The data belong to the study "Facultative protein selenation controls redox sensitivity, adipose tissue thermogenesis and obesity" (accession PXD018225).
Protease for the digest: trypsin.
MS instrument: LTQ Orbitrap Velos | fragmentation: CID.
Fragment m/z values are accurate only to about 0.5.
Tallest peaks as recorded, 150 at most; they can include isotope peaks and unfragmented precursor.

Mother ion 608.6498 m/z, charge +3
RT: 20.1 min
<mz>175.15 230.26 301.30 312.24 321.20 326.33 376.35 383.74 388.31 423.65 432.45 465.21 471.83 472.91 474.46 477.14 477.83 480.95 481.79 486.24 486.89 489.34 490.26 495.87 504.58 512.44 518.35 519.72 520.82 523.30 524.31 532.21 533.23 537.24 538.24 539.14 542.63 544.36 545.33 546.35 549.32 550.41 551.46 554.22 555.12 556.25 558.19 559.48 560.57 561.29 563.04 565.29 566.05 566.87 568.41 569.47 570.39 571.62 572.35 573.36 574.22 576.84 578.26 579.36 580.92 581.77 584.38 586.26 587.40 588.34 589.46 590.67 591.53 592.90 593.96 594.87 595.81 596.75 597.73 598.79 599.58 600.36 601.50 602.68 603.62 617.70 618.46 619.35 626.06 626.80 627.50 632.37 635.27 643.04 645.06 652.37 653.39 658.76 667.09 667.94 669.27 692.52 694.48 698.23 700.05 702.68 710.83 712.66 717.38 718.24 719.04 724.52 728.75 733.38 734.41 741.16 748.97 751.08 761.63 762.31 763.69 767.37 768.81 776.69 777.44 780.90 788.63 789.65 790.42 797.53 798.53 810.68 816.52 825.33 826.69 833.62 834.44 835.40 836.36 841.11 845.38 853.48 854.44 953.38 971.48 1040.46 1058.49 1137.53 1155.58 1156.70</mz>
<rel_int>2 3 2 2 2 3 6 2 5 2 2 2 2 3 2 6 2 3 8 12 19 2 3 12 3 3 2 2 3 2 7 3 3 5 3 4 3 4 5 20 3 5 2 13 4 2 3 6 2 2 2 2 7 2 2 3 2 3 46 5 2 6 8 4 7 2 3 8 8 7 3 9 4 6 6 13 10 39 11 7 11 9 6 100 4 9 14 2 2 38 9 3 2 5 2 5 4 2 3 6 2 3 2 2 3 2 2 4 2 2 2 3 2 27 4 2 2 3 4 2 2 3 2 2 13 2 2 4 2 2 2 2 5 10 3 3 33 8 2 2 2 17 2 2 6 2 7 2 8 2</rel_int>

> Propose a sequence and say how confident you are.
(+229.16)-ASPSPPSHTDGAMLAR
Chance of being right: 99%
Also possible: none

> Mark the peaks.
388.31 = b2+, 486.24 = y9++, 490.26 = y4+, 495.87 = b8++, 546.35 = b9++, 561.29 = y5+, 572.35 = b4+, 573.36 = b4+ iso1, 594.87 = b10-H2O++, 602.68 = precursor-H2O+++, 618.46 = y6+ or y12-NH3++, 626.80 = y12++, 733.38 = y7+, 734.41 = y7+ iso1, 825.33 = b15++, 834.44 = y8+, 835.40 = y8+ iso1, 853.48 = b7+, 854.44 = b7+ iso1, 971.48 = y9+, 1058.49 = y10+, 1155.58 = y11+, 1156.70 = y11+ iso1

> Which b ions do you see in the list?
b2, b4, b7, b8, b9 and b15.

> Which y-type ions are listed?
y4, y5, y7, y8, y9, y10, y11 and y12.

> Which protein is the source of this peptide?
Serine/threonine-protein kinase ULK1 (Ulk1, O70405), residues 476 to 491.

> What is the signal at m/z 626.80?
Peak m/z 626.80 -> y12++: the last 12 residues (PPSHTDGAMLAR), charge 2+.